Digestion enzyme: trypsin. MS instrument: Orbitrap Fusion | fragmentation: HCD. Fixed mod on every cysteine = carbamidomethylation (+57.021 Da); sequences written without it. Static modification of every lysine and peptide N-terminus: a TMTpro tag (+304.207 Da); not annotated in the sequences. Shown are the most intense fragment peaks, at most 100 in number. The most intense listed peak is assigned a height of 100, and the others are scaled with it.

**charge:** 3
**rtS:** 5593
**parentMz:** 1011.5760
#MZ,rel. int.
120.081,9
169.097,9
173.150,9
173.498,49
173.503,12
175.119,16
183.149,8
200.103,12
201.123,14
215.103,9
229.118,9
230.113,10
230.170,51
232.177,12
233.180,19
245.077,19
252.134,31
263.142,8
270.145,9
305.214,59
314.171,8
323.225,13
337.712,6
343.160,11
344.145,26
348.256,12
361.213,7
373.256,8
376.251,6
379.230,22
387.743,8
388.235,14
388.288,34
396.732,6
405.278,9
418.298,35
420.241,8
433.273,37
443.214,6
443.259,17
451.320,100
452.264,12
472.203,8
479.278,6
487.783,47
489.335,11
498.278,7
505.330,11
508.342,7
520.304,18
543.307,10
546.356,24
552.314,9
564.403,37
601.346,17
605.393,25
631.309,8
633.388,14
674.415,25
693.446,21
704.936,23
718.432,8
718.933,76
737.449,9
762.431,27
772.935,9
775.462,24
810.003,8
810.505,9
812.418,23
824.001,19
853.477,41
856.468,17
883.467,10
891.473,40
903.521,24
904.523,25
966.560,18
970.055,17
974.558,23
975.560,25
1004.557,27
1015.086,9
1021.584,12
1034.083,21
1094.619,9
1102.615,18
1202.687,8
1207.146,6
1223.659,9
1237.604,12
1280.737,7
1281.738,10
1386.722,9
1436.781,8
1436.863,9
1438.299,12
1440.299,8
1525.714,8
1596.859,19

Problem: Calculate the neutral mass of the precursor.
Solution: Result 3031.706 Da; calc: (m/z − 1.00728) × 3.

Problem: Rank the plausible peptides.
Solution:
1. QSLEELKPIYEQICEIK	99%

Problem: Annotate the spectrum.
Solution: 305.214 = whole tag; 405.278 = a1; 433.273 = b1; 451.320 = y1; 520.304 = b2; 564.403 = y2; 605.393 = a3; 631.309 = int(PIYEQ); 633.388 = b3; 693.446 = y3; 718.933 = b7^2; 762.431 = b4; 824.001 = b9^2; 853.477 = y4; 891.473 = b5; 966.560 = y5; 970.055 = b11^2; 1004.557 = b6; 1015.086 = y11^2; 1034.083 = b12^2; 1094.619 = y6; 1223.659 = y7; 1386.722 = y8; 1436.863 = b7; 1596.859 = y10

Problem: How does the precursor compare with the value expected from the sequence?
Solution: Computed m/z 1011.5768, giving -0.8 ppm error.

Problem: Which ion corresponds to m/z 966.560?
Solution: The peak at m/z 966.560 is assigned to y5, which represents the last 5 residues (ICEIK), charge 1+.